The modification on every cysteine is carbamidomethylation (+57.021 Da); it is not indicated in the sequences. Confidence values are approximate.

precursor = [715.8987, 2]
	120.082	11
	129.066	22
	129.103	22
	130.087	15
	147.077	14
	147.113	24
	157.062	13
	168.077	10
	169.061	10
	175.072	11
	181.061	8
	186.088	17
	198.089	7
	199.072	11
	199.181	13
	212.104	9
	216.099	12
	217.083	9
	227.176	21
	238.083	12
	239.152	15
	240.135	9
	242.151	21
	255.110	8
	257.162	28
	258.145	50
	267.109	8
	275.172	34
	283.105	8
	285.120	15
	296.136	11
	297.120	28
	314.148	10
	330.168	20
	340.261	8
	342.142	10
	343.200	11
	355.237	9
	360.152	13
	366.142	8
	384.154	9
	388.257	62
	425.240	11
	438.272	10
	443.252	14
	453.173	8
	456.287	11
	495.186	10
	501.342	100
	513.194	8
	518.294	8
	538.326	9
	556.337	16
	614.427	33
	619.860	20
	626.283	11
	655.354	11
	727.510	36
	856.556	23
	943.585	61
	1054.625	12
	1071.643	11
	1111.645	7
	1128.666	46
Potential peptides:
  SSQGQSELILLQK | almost certain, 99%
Mods: none
Chemical formula: C61H107N17O22
Calculated monoisotopic mass: 1429.7777 Da
Explained intensity: 73%
Bond coverage: 11 of 12
Protein: eIF5-mimic protein 1 (BZW2, Q9Y6E2)
Neutral mass: 1429.783 Da
Annotated peaks: 129.103 -> y1-H2O | 130.087 -> y1-NH3 | 147.077 -> a2 | 147.113 -> y1 | 157.062 -> b2-H2O | 175.072 -> b2 | 186.088 -> QG internal | 198.089 -> SQ-H2O internal | 199.072 -> SE-H2O internal | 199.181 -> LI-CO internal | 216.099 -> SQ internal | 217.083 -> SE internal | 227.176 -> LI internal | 242.151 -> LQ internal | 257.162 -> y2-H2O | 258.145 -> y2-NH3 | 275.172 -> y2 | 285.120 -> b3-H2O | 314.148 -> QGQ internal | 330.168 -> SEL internal | 340.261 -> LIL internal | 342.142 -> b4-H2O | 355.237 -> LLQ internal | 360.152 -> b4 | 388.257 -> y3 | 443.252 -> SELI internal | 501.342 -> y4 | 614.427 -> y5 | 619.860 -> y11-H2O 2+ | 727.510 -> y6 | 856.556 -> y7 | 943.585 -> y8 | 1054.625 -> y9-NH3 | 1071.643 -> y9 | 1111.645 -> y10-NH3 | 1128.666 -> y10

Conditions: This one is from Homo sapiens. Which fragmentation method? HCD.